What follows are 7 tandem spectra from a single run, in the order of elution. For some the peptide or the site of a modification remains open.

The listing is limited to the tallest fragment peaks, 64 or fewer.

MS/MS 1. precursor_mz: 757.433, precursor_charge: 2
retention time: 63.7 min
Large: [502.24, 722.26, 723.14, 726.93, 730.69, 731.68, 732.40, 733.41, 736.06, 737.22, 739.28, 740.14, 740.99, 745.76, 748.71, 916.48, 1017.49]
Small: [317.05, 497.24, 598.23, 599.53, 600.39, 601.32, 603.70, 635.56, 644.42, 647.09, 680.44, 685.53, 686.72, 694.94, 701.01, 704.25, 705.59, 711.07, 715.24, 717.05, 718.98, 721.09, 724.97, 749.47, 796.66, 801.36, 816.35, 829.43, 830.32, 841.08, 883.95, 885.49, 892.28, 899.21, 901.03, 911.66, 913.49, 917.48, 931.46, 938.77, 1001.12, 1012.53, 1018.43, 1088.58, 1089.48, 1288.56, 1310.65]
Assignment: unassigned

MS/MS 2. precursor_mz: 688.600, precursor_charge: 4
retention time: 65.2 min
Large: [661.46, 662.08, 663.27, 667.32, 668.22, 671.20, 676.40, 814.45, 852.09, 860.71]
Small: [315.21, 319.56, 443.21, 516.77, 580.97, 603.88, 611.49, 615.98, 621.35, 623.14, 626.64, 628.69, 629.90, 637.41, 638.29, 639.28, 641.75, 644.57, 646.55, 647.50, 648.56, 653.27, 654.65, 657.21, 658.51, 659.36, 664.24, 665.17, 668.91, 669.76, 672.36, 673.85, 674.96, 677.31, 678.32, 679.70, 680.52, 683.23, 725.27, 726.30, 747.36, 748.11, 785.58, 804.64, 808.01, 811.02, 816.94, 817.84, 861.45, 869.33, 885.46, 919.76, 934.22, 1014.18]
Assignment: none found

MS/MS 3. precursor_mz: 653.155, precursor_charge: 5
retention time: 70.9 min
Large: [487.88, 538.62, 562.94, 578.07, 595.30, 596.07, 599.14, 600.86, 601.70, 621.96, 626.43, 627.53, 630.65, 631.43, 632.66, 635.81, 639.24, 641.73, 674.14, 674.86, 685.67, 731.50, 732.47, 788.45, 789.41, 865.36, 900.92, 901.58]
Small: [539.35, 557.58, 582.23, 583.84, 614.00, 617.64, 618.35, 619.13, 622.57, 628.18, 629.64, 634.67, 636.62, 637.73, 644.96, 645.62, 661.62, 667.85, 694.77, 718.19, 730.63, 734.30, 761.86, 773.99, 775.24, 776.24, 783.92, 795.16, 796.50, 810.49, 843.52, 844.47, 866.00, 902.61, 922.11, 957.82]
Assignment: KVADALANAAGHLDDLPGALSALSDLHAHKLR picked at isotope +1
Probability correct: 0.50
Could also be: KVADALAN[+0.9840]AAGHLDDLPGALSALSDLHAHKLR (prob. 0.25)
The 1 Da shift has two readings: isotope or deamidation.
Fragment annotation under the best match:
b16^2: 788.45
y16^3: 562.94
b18^2: 865.36
b19^2: 900.92
y16^2: 843.52
y18^2 or b20^2: 957.82

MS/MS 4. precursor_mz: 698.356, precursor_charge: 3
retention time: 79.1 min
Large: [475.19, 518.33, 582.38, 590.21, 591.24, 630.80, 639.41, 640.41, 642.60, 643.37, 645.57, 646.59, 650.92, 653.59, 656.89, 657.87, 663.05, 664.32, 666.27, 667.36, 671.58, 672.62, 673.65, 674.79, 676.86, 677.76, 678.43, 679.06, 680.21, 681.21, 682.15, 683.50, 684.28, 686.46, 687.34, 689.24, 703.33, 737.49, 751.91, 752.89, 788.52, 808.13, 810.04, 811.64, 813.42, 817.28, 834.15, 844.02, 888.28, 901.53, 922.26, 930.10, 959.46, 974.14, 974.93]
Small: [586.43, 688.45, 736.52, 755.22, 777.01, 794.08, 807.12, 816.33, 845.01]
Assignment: no reliable match

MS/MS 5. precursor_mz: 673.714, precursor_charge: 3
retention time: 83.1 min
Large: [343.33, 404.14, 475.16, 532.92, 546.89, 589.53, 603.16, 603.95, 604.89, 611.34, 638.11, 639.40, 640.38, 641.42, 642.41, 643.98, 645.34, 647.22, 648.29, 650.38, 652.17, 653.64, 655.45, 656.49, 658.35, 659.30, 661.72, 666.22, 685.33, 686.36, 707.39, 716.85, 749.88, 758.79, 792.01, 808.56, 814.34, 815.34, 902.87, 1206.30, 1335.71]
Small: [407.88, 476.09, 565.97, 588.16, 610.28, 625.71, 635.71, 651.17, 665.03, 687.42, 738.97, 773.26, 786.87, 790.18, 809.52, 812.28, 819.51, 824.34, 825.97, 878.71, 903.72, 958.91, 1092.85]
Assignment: LTAVQEISHLIEPLASAAR
Probability correct: 0.99
Fragment annotation:
y7: 685.33
y7^2: 343.33
y8: 814.34
b11^2: 603.16
b15^2: 808.56
b10^2: 546.89
y11^2: 589.53
y7 M+1: 686.36
y8 M+1: 815.34
y4: 404.14
y5: 475.16
b13-H2O^2: 707.39
y17^2: 902.87
b13^2: 716.85
b8-H2O: 824.34
y8^2: 407.88
y6: 588.16
b14^2: 773.26

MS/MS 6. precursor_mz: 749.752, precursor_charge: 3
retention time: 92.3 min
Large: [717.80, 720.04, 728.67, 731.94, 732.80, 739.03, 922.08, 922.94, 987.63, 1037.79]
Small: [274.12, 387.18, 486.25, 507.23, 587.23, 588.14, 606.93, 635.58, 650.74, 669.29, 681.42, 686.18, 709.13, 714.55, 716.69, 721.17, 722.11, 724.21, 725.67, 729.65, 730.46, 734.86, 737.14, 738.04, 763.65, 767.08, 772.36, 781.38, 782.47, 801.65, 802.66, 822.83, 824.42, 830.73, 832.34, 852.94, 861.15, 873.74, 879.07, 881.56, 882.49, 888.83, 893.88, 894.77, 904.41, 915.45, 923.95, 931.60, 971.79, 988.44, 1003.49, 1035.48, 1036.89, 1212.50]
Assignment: [+57.0215]-TGLTTLAQAVQAGYEVTVLVR
Probability correct: 0.40
Fragment annotation:
b18-H2O^2: 922.08
b19^2: 987.63
y3: 387.18
b17^2: 881.56
y4: 486.25
b15^2: 781.38
b12^2: 606.93
y5: 587.23
b10^2: 507.23
b15-H2O^2: 772.36
y14^2: 767.08
b13^2: 635.58
b12: 1212.50
y9: 1035.48
y2: 274.12
y6-NH3: 669.29

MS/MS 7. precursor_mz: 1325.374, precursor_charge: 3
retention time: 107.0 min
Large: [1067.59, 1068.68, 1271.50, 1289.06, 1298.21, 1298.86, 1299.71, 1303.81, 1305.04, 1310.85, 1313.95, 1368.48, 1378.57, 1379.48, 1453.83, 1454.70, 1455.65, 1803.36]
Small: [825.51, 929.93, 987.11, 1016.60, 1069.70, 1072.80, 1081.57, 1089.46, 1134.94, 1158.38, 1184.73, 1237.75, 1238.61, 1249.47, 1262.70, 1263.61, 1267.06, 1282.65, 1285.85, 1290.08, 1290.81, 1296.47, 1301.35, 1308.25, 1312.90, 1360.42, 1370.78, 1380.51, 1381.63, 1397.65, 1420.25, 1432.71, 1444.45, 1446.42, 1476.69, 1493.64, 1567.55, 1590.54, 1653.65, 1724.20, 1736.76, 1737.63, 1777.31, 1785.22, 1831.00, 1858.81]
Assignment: FYTDPVEAVKDIPN[+0.9840]GATLLVGGFGLC[+57.0215]GIPENLIGALLK picked at isotope +1
Probability correct: 0.70
Fragment annotation:
y10: 1067.59
b28^2: 1453.83
y26^2: 1298.21
y10 M+1: 1068.68
b12: 1378.57
b12 M+1: 1379.48
y34^2: 1724.20
y13 or b27^2: 1397.65
y29^2: 1476.69
b33^2: 1736.76
y12: 1237.75

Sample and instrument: Protease for the digest: trypsin. Spectra were acquired by CID fragmentation. MS2 resolution: low (0.5 m/z tolerance).